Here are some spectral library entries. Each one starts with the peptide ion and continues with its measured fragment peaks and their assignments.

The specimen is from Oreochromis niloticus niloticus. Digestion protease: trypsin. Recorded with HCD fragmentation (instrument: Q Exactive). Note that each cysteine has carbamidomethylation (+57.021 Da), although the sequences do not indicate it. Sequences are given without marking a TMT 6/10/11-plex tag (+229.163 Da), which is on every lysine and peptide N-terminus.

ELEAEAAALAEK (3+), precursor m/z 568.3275
    102.056; 9% <immonium E>
    110.072; 6%
    116.017; 9%
    120.081; 13%
    133.043; 81%
    136.076; 13%
    185.093; 14%
    213.087; 47%
    230.171; 38% <tag ion>
    280.166; 5% <y3-NH3++>
    326.172; 12%
    373.119; 12%
    376.277; 100% <y1>
    377.240; 11%
    379.234; 5%
    400.759; 8%
    401.215; 7%
    436.734; 5%
    464.272; 26%
    475.345; 66%
    505.320; 11% <y2>
    576.357; 14% <y3>
    588.430; 29%
    599.341; 14%
    601.341; 5% <b3>
    609.326; 7%
    627.336; 69%
    672.378; 5% <b4>
    698.409; 10%
    703.457; 18%
    725.403; 5%
    726.404; 63%
    795.427; 6%
    800.510; 34%
    801.421; 9% <b5>
    858.441; 9%
    872.459; 7% <b6>
    886.435; 17%
    943.491; 5% <b7>
    1098.514; 9%
Confidence in the match: near certain, 99%

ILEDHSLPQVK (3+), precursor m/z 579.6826
    110.071; 100% <immonium H>
    115.087; 8%
    120.081; 7%
    136.076; 4%
    173.150; 4%
    179.092; 5%
    188.159; 5%
    198.124; 5% <int PQ-CO>
    226.118; 15% <int PQ>
    230.170; 63% <tag ion>
    248.180; 15%
    293.199; 4%
    301.207; 6%
    315.259; 6% <a1>
    317.201; 5%
    342.218; 6% <y4-NH3++>
    343.254; 12% <b1>
    350.731; 12% <y4++>
    376.275; 43% <y1>
    405.239; 22%
    419.236; 35% <b5++>
    430.286; 7%
    439.750; 8%
    448.755; 10%
    453.747; 41% <b6-H2O++>
    456.338; 6% <b2>
    462.753; 25% <b6++>
    475.344; 30% <y2>
    496.292; 8%
    585.381; 10% <b3>
    586.377; 10% <y3-NH3>
    603.403; 14% <y3>
    700.406; 54% <b4>
    700.456; 45% <y4>
    784.513; 4%
    924.498; 6% <b6>
    1001.565; 5%
    1001.658; 9%
    1002.657; 11%
    1004.663; 8%
Confidence in the match: near certain, 99%

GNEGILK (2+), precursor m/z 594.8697
    110.072; 9%
    136.076; 10%
    173.149; 6%
    175.119; 12%
    175.156; 6%
    186.153; 7%
    188.159; 10%
    230.170; 100% <tag ion>
    248.180; 11%
    259.197; 5% <a1>
    287.191; 12% <b1>
    359.213; 5%
    373.240; 4% <a2>
    376.275; 41% <y1>
    401.234; 10% <b2>
    473.328; 11%
    489.359; 23% <y2>
    502.281; 10% <a3>
    530.276; 21% <b3>
    585.865; 4% <p-H2O++>
    586.360; 11% <p-NH3++>
    587.298; 20% <b4>
    601.317; 8%
    659.464; 19% <y4>
    672.387; 18% <a5>
    700.381; 30% <b5>
    788.508; 5% <y5>
    813.467; 21% <b6>
    831.478; 7%
    902.554; 5% <y6>
    959.572; 12%
    1013.588; 4%
    1014.593; 5%
    1015.598; 5%
    1016.593; 6%
    1029.598; 6%
    1030.609; 13%
    1031.611; 39%
    1032.609; 46%
    1033.618; 48%
Confidence in the match: near certain, 99%

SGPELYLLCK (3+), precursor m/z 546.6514
    102.056; 2% <immonium E>
    104.053; 2%
    119.050; 5%
    120.081; 24%
    133.043; 4% <immonium C(cam)>
    136.076; 100% <immonium Y>
    175.119; 2%
    199.181; 4%
    205.098; 2%
    230.171; 21% <tag ion>
    248.182; 3%
    249.160; 5% <int LY-CO>
    268.657; 4% <y2++>
    277.155; 2% <int LY>
    286.104; 3%
    300.664; 3%
    317.203; 4% <b1>
    325.199; 2% <y3++>
    374.225; 6% <b2>
    376.276; 33% <y1>
    473.330; 2%
    489.363; 4%
    523.345; 2%
    535.305; 4%
    536.308; 59% <y2>
    538.305; 3%
    572.326; 6% <a4>
    599.319; 2%
    600.320; 44% <b4>
    636.428; 2%
    649.392; 30% <y3>
    685.412; 8% <a5>
    712.403; 2%
    713.405; 54% <b5>
    757.401; 4%
    762.476; 9% <y4>
    797.444; 2%
    848.475; 7% <a6>
    876.467; 27% <b6>
    989.551; 7% <b7>
Confidence in the match: near certain, 99%

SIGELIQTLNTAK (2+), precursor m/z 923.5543
    102.617; 8%
    120.081; 9%
    173.149; 9%
    175.119; 12%
    230.170; 100% <tag ion>
    289.207; 10% <a1>
    301.243; 10%
    317.202; 38% <b1>
    329.238; 10%
    376.275; 36% <y1>
    402.291; 13% <a2>
    430.286; 19% <b2>
    444.265; 35%
    447.312; 20% <y2>
    487.307; 11% <b3>
    490.318; 7%
    548.360; 16% <y3>
    557.349; 9%
    588.355; 11% <a4>
    616.350; 45% <b4>
    658.397; 12%
    662.403; 21% <y4>
    701.440; 8% <a5>
    729.434; 41% <b5>
    775.488; 12% <y5>
    842.518; 30% <b6>
    876.534; 17% <y6>
    914.550; 12% <p-H2O++>
    915.048; 18% <p-NH3++>
    970.577; 16% <b7>
    1004.593; 22% <y7>
    1071.622; 8% <b8>
    1117.677; 14% <y8>
    1189.620; 14%
    1230.762; 7% <y9>
    1290.667; 7%
    1403.748; 8%
    1416.827; 8% <y11>
    1691.003; 12%
    1692.001; 15%
Confidence in the match: near certain, 99%

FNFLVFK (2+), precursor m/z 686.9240
    101.071; 12%
    102.055; 8%
    104.053; 18%
    110.071; 30%
    120.081; 83% <immonium F>
    133.043; 13%
    133.061; 12%
    136.076; 23%
    159.091; 18%
    173.149; 7%
    175.119; 22%
    176.159; 8%
    183.149; 6%
    188.159; 9%
    197.128; 5%
    201.123; 5%
    227.102; 5%
    230.170; 100% <tag ion>
    248.180; 30%
    343.254; 14%
    349.243; 6% <a1>
    376.275; 43% <y1>
    377.239; 10% <b1>
    447.313; 6%
    457.297; 20%
    473.328; 7%
    486.270; 5%
    489.359; 7%
    491.281; 10% <b2>
    507.316; 7%
    523.344; 15% <y2>
    610.355; 7% <a3>
    622.412; 10% <y3>
    638.350; 10% <b3>
    689.923; 6%
    700.416; 6%
    751.434; 11% <b4>
    799.474; 6%
    850.505; 8% <b5>
    1214.711; 11%
Confidence in the match: near certain, 98%